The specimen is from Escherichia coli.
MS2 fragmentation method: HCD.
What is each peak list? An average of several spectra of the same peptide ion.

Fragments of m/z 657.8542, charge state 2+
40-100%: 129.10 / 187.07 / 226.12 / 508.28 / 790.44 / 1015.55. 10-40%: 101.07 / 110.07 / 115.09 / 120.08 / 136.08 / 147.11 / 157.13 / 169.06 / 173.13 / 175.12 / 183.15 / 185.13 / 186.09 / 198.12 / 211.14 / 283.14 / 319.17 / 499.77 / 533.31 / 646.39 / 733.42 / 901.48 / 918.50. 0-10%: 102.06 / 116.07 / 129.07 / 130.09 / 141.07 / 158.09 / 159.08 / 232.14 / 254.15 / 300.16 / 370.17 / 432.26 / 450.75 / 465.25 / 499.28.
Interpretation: EGLPQGSITLSGR
ID confidence: very high, 99%
Modified residues: none
Elemental formula: C55H95N17O20
Intensity explained: 72%
Protein: Translocation and assembly module subunit TamB (tamB, P39321)
Location: 766-778
Species: Escherichia coli
Residues the ladder does not order: E1-G2
Peak assignments:
101.07: immonium Q
102.06: a1
158.09: y1-NH3
159.08: a2
169.06: b2-H2O
175.12: y1
183.15: LP-CO internal
186.09: QG internal
187.07: b2
198.12: PQ-CO internal
211.14: LP internal
226.12: PQ internal
232.14: y2
283.14: PQG internal
300.16: b3
319.17: y3
370.17: PQGS internal
432.26: y4
450.75: y9-H2O 2+
499.28: y10-H2O 2+
499.77: y10-NH3 2+
508.28: y10 2+
533.31: y5
646.39: y6
733.42: y7
790.44: y8
901.48: y9-NH3
918.50: y9
1015.55: y10